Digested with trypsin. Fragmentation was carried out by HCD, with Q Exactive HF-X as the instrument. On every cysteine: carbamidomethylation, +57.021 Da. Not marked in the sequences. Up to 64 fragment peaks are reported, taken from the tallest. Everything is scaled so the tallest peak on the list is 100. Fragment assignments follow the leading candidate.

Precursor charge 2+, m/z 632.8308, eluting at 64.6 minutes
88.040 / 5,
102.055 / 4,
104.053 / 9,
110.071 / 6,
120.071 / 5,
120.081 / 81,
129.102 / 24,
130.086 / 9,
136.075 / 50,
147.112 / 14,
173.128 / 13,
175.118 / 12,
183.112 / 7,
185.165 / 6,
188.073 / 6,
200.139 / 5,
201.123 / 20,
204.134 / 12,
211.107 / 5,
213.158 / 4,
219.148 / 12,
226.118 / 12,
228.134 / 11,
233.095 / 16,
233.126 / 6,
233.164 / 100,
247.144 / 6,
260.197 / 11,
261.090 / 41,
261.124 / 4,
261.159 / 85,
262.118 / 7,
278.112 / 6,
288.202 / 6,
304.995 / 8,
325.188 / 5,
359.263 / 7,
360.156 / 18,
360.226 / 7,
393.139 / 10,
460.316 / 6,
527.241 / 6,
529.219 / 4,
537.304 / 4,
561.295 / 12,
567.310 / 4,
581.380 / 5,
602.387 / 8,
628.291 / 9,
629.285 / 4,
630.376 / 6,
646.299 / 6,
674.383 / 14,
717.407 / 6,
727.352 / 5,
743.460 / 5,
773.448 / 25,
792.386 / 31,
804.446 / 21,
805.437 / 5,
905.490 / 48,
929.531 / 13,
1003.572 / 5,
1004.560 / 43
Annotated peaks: {"136.08": "imm Y", "773.45": "y7", "674.38": "y6", "929.53": "y9", "561.30": "y5", "175.12": "y1", "393.14": "b4", "288.20": "y2", "88.04": "a1", "102.06": "imm E"}
Putative IDs: {"DGYGVVLSGELR": 0.90}
Mods: none
Formula: C55H89N15O19
Calculated mass: 1263.6459 Da
Bonds covered: 7 of 11
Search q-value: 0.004
Neutral mass: 1263.647 Da
Residues the ladder does not order: D1-Y3, S8-E10